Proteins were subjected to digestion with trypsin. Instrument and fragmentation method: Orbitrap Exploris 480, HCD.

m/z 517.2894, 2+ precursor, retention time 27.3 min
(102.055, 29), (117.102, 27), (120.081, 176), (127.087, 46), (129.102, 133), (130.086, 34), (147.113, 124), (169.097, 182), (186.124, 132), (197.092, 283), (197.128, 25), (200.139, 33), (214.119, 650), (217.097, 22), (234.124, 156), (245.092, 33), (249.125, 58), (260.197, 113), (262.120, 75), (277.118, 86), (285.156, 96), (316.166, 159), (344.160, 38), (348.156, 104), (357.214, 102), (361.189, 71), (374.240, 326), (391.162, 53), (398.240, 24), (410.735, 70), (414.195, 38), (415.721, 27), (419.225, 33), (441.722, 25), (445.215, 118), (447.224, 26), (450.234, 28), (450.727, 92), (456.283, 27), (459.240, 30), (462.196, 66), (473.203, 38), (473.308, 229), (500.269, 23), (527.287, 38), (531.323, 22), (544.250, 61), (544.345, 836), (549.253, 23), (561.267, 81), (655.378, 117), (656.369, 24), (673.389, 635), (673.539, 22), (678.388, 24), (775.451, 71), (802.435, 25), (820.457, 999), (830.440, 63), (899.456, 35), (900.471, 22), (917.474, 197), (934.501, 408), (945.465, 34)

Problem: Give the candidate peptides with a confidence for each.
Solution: VNFEAVNLK [almost certain, 99%]

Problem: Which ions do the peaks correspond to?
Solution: 102.055 [imm(E)], 120.081 [imm(F)], 129.102 [y1-H2O], 130.086 [y1-NH3], 147.113 [y1], 186.124 [a2], 197.092 [b2-NH3], 214.119 [b2], 234.124 [int NF-CO], 249.125 [int FE-CO], 260.197 [y2], 262.120 [int NF], 277.118 [int FE], 285.156 [int AVN], 344.160 [b3-NH3], 348.156 [int FEA], 357.214 [y3-NH3], 361.189 [b3], 374.240 [y3], 391.162 [int NFE], 398.240 [int AVNL], 410.735 [y7^2+], 414.195 [int EAVN], 447.224 [int FEAV], 456.283 [y4-NH3], 459.240 [y8-NH3^2+], 462.196 [int NFEA], 473.203 [b4-NH3], 473.308 [y4], 544.345 [y5], 561.267 [b5], 655.378 [y6-H2O], 673.389 [y6], 820.457 [y7], 917.474 [y8-NH3], 934.501 [y8]